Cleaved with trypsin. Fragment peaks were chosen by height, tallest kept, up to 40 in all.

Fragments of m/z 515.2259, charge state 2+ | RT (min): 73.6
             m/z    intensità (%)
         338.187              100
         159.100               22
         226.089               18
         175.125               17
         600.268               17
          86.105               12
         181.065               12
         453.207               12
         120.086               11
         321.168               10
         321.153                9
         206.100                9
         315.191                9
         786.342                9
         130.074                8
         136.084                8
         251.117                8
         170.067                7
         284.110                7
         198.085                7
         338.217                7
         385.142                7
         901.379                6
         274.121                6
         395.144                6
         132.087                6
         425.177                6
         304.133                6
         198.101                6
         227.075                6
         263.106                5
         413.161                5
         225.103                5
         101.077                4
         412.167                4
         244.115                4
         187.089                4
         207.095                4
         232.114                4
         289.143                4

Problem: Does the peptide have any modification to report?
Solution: Modifications to report: none.

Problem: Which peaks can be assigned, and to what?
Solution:
| m/z | ion |
|---|---|
| 175.125 | y1+ +R |
| 338.187 | y2+ +Y |
| 453.207 | y3+ +D |
| 600.268 | y4+ +F |
| 786.342 | y5+ +W |
| 901.379 | y6+ +D |
| 321.153 | y2-NH3+ |
| 226.089 | b2-H2O+ |
| 412.167 | b3-H2O+ |
| 413.161 | b3-NH3+ |
| 263.106 | FD internal |

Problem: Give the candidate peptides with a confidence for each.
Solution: QDWFDYR (0.99)